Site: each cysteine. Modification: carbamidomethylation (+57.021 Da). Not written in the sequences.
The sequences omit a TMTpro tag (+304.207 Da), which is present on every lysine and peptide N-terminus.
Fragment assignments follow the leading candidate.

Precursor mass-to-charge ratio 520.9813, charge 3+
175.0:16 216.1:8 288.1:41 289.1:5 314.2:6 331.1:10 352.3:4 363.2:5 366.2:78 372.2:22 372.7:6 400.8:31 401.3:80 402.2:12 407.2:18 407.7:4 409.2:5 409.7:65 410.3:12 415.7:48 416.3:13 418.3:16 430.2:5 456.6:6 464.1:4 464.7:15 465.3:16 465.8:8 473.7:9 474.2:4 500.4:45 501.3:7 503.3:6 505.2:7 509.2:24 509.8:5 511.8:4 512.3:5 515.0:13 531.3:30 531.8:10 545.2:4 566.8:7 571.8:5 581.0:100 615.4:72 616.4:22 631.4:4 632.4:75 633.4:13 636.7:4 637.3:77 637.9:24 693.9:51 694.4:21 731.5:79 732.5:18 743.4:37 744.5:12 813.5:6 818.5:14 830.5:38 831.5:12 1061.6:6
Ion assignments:
ion	m/z
y1	175.0
y2	288.1
y6-H2O²⁺	363.2
b4²⁺	366.2
y6²⁺	372.2
b5-H2O²⁺	400.8
y3	401.3
y3 M+1	402.2
y7-NH3²⁺ or y7-H2O²⁺	407.2
b5²⁺	409.7
y7²⁺	415.7
b1	418.3
b6-H2O²⁺	464.7
b6²⁺	473.7
y4	500.4
y4 M+1	501.3
precursor-H2O³⁺	515.0
b7²⁺	531.3
b8-H2O²⁺	571.8
b8²⁺	581.0
y5	615.4
y5 M+1	616.4
b3	632.4
b3 M+1	633.4
b9²⁺	637.3
b10²⁺	693.9
b4	731.5
b4 M+1	732.5
y6	743.4
y6 M+1	744.5
y7-NH3	813.5
b5	818.5
y7	830.5
y7 M+1	831.5
b7	1061.6
ID: LVDVSQDVIIR
Match probability: 0.99
Elemental formula: C63[13C]7H122N16[15N]2O21; Error: +0.8 ppm; Bonds covered: 9 of 10; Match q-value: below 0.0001; Protein's organism: Streptomyces formicae; Neutral mass: 1559.922 Da

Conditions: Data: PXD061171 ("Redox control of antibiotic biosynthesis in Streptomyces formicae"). Sample origin: Streptomyces formicae. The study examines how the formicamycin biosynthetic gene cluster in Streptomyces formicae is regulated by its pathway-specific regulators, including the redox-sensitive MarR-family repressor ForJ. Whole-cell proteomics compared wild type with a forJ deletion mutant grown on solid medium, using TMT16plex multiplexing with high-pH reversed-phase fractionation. Sample conditions: material: whole-cell biomass; medium: SFM agar; time: 5 days growth. Digestion was done with trypsin. How were the spectra acquired? On Orbitrap Eclipse, using CID. Fragments were measured at unit resolution, so match them within 0.5 m/z.